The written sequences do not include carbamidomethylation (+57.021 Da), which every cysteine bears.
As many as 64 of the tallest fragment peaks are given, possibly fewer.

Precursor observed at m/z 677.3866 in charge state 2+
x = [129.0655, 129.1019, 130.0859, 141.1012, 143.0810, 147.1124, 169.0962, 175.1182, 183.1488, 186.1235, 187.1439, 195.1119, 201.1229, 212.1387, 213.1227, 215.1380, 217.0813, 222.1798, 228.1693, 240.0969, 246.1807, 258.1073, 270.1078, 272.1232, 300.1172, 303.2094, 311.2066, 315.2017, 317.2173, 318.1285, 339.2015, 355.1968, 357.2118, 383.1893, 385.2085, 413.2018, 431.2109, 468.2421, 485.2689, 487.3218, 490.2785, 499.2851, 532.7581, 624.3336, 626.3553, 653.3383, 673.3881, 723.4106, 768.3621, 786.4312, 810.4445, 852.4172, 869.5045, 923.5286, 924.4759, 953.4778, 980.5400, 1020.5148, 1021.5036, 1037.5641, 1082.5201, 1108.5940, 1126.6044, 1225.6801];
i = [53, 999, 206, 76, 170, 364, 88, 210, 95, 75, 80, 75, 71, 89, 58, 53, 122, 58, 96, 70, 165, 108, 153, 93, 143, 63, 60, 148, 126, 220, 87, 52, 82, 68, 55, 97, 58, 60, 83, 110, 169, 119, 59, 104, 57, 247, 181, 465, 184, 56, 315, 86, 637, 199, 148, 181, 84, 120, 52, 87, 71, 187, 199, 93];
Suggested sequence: KVEQPVGEGLAVK (confident)
Molecular formula: C60H104N16O19; Monoisotopic mass: 1352.7664 Da; Explained intensity: 47%; Backbone bonds with an ion: 10 of 12; Protein match: Lysine-rich nucleolar protein 1 (Knop1, Q9Z2Q2); Organism: Mus musculus
Peaks accounted for:
mz,ion
129.1019,y1-18
869.5045,y9
147.1124,y1
130.0859,y1-17
1126.6044,y11
1108.5940,b11
673.3881,y7
490.2785,y10-18(2+)
246.1807,y2
924.4759,b9
317.2173,y3
499.2851,y10(2+)
487.3218,y5
228.1693,b2
1225.6801,y12
339.2015,b3-18
1037.5641,b10
980.5400,y10-17
485.2689,b4
357.2118,b3
383.1893,internal PVGE
468.2421,b4-17
Likely co-fragmented peptide: SETILSPPPEKR (2+), giving y1 175.1182, b2 217.0813, b3 318.1285, b4 431.2109, y5 626.3553, y6 723.4106, y7 810.4445, y8 923.5286

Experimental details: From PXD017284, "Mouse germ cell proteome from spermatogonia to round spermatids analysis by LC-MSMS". Sample species: Mus musculus. Sample details: material: male germ cells; fraction: fraction 1. Peptides were produced with trypsin as the protease. Data were collected with HCD fragmentation on Q Exactive HF.